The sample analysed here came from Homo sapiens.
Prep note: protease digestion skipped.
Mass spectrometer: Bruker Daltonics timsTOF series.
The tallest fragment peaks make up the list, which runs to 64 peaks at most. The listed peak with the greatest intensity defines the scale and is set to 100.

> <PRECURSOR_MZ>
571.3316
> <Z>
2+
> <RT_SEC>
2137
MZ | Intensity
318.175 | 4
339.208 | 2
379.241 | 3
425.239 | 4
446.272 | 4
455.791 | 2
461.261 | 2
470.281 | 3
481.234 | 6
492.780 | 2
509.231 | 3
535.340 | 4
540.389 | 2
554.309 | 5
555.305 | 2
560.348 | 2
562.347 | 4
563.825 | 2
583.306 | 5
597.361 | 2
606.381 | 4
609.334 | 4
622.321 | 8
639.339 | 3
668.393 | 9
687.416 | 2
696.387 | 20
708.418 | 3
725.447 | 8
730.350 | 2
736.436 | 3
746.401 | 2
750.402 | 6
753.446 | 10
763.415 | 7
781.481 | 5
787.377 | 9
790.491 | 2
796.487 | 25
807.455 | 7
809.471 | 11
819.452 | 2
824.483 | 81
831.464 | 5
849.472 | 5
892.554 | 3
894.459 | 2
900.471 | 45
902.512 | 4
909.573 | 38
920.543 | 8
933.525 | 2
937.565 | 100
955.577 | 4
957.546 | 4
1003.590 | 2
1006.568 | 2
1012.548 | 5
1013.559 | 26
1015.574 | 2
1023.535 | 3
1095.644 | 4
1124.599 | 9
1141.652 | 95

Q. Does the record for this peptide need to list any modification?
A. Negative.

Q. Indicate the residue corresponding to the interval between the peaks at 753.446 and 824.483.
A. The spacing comes out at 71.037. That corresponds to alanine (A), residue mass 71.037.

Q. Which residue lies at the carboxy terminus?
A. W, tryptophan.

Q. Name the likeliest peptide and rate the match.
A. KLHRAFAIW [99%]

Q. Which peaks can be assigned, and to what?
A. y2 (318.175) | y6 (763.415) | y7 (900.471) | y8 (1013.559) | b3 (379.241) | b4 (535.340) | b5 (606.381) | b6 (753.446) | b7 (824.483) | b8 (937.565) | y6-NH3 (746.401) | b7-NH3 (807.455) | b8-NH3 (920.543) | a6 (725.447) | a7 (796.487) | a8 (909.573) | precursor (1141.652)
Likely also present: HEEIIKVYL/2 at m/z 572.32, with b4 (509.231) | b5 (622.321) | b6 (750.402) | b7 (849.472) | y8 (1006.568) | b8 (1012.548)